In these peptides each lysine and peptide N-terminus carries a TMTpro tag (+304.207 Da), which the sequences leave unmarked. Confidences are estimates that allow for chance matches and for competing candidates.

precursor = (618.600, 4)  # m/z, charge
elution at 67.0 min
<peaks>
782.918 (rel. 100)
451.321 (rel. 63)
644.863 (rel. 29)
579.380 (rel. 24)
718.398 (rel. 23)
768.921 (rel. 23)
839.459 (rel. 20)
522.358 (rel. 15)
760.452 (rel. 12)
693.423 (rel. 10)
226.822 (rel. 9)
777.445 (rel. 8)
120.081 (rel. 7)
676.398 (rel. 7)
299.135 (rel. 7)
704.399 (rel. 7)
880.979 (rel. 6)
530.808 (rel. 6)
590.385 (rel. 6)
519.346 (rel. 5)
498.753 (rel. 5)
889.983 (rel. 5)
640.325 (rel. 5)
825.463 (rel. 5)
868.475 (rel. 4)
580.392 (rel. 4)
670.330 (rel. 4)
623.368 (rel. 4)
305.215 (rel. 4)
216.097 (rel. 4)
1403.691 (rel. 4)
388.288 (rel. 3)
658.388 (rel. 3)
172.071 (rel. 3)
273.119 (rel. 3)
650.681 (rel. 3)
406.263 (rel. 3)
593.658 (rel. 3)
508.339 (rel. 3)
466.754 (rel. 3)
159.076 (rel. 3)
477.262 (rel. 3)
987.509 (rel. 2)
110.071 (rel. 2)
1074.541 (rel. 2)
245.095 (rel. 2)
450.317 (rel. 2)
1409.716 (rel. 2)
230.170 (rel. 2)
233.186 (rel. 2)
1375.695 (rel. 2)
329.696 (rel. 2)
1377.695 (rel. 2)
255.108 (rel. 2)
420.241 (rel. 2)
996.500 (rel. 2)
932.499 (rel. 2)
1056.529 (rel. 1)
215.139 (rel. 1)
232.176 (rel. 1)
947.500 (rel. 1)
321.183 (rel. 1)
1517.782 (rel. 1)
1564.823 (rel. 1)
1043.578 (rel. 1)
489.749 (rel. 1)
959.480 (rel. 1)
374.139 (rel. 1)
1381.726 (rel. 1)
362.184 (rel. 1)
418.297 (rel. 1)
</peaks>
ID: TLAEGQRVEFEITNGAK - near certain
Elemental formula: C96[13C]14H181N25[15N]4O34; Calculated mass: 2470.3677 Da; Explained intensity: 71%; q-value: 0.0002; Residues the ladder does not order: E4-R7, V8-E9
Interpreted peaks: b11++ = 782.92; y1 = 451.32; b9++ = 644.86; y3 = 579.38; b10++ = 718.40; b12++ = 839.46; y2 = 522.36; y4 = 693.42; y5-NH3 = 777.45; immonium F = 120.08; y4-NH3 = 676.40; b13-H2O++ = 880.98; b7++ = 530.81; b3 = 590.39; b2 = 519.35; b13++ = 889.98; y13-NH3++ = 868.48; tag ion = 305.22; int. TN = 216.10; int. NG = 172.07; int. TNG = 273.12; b1 = 406.26; int. TNG-H2O = 255.11; y14-H2O++ = 932.50; int. IT = 215.14; b11 = 1564.82; b7-NH3 = 1043.58

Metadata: Proteins were digested with trypsin. Data were collected on Orbitrap Fusion Lumos.